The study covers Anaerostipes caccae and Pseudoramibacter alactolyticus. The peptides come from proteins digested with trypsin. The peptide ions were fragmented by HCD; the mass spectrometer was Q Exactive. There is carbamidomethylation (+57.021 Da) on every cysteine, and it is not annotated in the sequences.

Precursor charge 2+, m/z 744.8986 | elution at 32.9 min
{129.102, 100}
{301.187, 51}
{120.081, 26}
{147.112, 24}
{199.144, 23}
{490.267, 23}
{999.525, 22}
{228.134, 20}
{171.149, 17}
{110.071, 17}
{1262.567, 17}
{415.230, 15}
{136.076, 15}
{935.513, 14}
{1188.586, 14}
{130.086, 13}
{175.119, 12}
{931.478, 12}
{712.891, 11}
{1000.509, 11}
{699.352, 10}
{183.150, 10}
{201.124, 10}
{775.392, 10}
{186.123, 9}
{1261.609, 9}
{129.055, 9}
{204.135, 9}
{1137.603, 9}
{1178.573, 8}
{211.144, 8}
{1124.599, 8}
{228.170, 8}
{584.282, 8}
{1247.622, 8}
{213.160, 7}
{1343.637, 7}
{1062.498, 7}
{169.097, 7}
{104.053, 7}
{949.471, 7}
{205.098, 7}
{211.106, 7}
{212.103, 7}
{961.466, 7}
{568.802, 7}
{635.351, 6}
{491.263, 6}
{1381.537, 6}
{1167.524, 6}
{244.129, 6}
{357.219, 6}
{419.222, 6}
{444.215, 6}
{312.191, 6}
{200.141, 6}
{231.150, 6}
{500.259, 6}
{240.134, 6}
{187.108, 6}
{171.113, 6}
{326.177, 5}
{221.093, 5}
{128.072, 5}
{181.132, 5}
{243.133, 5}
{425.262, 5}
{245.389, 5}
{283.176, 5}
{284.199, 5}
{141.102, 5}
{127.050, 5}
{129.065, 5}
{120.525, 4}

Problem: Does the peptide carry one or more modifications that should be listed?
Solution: Yes. Modification(s): oxidation on M7.

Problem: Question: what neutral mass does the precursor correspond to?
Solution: The value is 1487.783 Da, the product of (m/z − 1.00728) and 2.

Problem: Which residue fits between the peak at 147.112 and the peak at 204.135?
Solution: Difference 57.023, in line with glycine (G) (residue mass 57.021).

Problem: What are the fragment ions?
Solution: y1 +K = 147.11; y2 +G = 204.14; y3 +P = 301.19; y4 +N = 415.23; y9 = 999.53; y9++ = 500.26; y11 +FD = 1261.61; b2 +KV = 228.17; b4 +FD = 490.27; b8 = 961.47; b10 +LN = 1188.59; y1-H2O = 129.10; y1-NH3 = 130.09; y2-H2O = 186.12; y2-NH3 = 187.11; y3-H2O = 283.18; b2-NH3 = 211.14; PNM[Oxidation]ILN internal = 699.35; imm M = 104.05; imm F = 120.08

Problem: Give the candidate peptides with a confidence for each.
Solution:
  KVFDPNM[Oxidation]ILNPGK (confidence 99%)

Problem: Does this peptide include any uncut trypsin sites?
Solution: Missed cleavages: 1; C-terminal to K1.

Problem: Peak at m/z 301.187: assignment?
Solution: What appears at m/z 301.187 is y3, namely the last 3 residues (PGK), charge 1+.